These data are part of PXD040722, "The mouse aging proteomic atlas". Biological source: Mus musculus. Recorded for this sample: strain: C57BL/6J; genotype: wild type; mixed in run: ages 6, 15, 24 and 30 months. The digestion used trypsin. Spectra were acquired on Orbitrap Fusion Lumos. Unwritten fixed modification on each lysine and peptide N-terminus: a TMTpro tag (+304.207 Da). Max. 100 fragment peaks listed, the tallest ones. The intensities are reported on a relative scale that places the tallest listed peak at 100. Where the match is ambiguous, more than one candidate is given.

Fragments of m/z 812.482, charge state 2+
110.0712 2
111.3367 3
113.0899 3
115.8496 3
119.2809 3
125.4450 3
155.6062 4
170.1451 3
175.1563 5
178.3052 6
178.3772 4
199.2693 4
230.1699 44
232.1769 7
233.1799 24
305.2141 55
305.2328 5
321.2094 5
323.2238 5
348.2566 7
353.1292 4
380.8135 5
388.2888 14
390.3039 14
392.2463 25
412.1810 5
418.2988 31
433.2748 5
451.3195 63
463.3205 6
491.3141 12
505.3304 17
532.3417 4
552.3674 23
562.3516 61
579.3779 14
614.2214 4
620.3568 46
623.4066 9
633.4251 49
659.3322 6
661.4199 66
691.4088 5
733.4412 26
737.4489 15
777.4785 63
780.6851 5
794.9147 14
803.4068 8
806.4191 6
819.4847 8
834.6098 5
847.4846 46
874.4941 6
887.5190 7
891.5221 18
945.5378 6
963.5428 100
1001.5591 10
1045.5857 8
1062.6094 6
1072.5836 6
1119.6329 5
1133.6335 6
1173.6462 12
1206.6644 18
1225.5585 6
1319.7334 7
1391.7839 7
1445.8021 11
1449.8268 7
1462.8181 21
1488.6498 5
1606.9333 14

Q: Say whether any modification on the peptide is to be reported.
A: The answer is no.

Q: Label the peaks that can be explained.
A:
451.3195,y1
552.3674,y2
623.4066,y3
737.4489,y4
963.5428,y6
1062.6094,y7
1119.6329,y8
1206.6644,y9
418.2988,b1
505.3304,b2
562.3516,b3
661.4199,b4
887.5190,b6
1001.5591,b7
1173.6462,b9
945.5378,y6-H2O
1045.5857,y7-NH3
390.3039,a1
633.4251,a4
412.1810,int PENA
305.2141,intact tag

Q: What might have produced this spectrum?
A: LSGVPENATK
P(correct): 99%
Close rivals: nothing close